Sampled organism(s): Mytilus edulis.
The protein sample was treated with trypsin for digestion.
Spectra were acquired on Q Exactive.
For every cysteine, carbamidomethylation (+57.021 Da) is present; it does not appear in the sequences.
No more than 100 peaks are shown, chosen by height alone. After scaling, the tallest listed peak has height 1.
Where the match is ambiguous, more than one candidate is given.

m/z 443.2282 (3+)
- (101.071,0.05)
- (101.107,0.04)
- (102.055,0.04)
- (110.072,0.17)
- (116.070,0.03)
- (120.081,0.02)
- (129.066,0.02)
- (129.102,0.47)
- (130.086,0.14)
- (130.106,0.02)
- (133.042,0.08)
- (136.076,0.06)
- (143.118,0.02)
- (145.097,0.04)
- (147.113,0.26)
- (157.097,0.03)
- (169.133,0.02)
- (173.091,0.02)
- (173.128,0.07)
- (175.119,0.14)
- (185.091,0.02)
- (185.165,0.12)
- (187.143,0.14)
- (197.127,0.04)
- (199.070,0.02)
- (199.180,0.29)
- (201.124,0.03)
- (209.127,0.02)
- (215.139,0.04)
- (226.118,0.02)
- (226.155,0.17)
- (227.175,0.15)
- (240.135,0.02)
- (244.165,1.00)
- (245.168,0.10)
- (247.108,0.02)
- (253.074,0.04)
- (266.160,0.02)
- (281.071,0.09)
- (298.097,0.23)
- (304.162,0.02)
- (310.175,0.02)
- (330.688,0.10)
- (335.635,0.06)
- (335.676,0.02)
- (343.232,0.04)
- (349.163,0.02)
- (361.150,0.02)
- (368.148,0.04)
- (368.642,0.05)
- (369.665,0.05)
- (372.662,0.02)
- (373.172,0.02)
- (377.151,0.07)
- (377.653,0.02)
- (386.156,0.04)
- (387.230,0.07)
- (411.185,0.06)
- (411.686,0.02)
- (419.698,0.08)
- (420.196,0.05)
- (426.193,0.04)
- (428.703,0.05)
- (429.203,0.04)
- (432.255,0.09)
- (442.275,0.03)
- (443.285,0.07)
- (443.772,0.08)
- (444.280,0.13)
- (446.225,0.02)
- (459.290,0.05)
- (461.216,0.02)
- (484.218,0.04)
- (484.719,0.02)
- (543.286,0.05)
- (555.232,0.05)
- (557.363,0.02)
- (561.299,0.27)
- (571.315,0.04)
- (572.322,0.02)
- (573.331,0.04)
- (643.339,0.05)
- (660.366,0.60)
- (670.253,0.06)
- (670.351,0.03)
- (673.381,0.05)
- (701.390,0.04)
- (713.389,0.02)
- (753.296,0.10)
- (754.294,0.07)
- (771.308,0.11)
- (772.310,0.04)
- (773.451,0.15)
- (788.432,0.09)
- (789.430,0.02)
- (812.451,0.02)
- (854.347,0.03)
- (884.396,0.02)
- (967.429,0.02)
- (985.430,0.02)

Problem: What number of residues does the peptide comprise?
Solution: The peptide has 11 residues.

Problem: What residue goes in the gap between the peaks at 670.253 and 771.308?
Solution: Spacing 101.055 -> threonine (T), residue mass 101.048.

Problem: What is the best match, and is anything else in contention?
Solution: {"CHKEDTITVPK": 0.99}

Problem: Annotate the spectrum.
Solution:
mz,ion
244.165,y_2
129.102,y_1-H2O
147.113,y_1
298.097,b_2
110.072,immonium H
226.155,y_2-H2O
773.451,y_7
130.086,y_1-NH3
771.308,b_6
753.296,b_6-H2O
245.168,y_2 13C
133.042,a_1
387.230,y_7^2
377.151,b_6-H2O^2
754.294,b_6-H2O 13C
670.253,b_5
335.635,b_5^2
555.232,b_4
484.218,b_8-H2O^2
102.055,immonium E
386.156,b_6^2
343.232,y_3
772.310,b_6 13C
426.193,b_3
101.107,immonium K
377.653,b_6-H2O^2 13C
967.429,b_8-H2O
130.106,y_1-H2O 13C
557.363,y_5
884.396,b_7
373.172,internal KED
985.430,b_8
484.719,b_8-H2O^2 13C

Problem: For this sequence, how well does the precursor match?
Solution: The error is +1.9 ppm, given a calculated m/z of 443.2273.